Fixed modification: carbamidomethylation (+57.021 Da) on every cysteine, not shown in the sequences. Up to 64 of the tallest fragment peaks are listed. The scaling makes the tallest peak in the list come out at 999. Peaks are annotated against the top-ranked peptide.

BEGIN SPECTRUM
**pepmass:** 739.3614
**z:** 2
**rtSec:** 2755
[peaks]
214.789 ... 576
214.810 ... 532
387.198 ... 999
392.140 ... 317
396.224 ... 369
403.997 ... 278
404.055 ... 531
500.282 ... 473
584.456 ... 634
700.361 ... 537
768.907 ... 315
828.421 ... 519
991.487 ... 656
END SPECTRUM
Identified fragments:
- y3, 387.198
- y4, 500.282
- y6, 700.361
- y7, 828.421
- y8, 991.487
Leading candidate: VGCK(+42.01)YQAEIPDR
Confidence: fairly high, 90%
Mods: acetylation on K4 | Formula: C63H100N18O21S | Calculated mass: 1476.7031 Da | Precursor error: +3.5 ppm | Share of listed intensity explained: 47% | Backbone bonds with an ion: 5 of 11 | Stretches of unproven order: V1-K4, A7-E8, P10-R12

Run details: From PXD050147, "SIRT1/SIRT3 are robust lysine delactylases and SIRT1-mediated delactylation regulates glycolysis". Sample: Homo sapiens. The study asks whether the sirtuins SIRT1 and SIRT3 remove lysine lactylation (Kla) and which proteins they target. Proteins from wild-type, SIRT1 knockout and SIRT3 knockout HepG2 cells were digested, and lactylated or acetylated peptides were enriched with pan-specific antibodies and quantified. HepG2 cell lysates were digested in solution with trypsin. Peptides were enriched with pan anti-Kla or pan anti-Kac antibody beads in NETN buffer, eluted with 0.1% TFA, and analysed label-free on a Q Exactive HF. Protease for the digest: trypsin. Instrument used: Q Exactive HF. Fragmentation used: HCD.